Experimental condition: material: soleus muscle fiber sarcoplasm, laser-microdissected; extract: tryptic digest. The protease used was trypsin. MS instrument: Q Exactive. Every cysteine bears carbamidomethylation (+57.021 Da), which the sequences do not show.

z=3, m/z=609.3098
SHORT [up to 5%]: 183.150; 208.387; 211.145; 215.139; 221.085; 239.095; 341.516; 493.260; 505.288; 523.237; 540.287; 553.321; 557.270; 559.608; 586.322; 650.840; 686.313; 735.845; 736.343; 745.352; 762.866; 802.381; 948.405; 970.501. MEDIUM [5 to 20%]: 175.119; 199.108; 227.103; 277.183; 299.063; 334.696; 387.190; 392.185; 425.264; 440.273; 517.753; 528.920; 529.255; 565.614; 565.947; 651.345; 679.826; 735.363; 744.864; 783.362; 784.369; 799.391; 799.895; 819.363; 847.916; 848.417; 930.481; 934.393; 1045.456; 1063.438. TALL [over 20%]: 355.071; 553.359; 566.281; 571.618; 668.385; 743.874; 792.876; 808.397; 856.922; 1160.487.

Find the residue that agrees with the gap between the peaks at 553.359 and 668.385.
Between the peaks lies a gap of 115.026, matching aspartate (D), for which the residue mass is 115.027.

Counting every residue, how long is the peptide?
A total of 15 residues.

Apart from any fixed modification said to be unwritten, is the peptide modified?
The answer is no.

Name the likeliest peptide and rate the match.
IPEGERVDFDDIHRK (99%)

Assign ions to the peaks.
440.273 = y3, 553.359 = y4, 277.183 = y4²⁺, 668.385 = y5, 334.696 = y5²⁺, 930.481 = y7, 650.840 = y10²⁺, 743.874 = y12²⁺, 808.397 = y13²⁺, 856.922 = y14²⁺, 571.618 = y14³⁺, 211.145 = b2, 735.363 = y12-NH3²⁺, 799.391 = y13-H2O²⁺, 847.916 = y14-H2O²⁺, 848.417 = y14-NH3²⁺, 183.150 = a2, 199.108 = internal PE-CO, 227.103 = internal PE, 799.895 = y13-H2O²⁺ 13C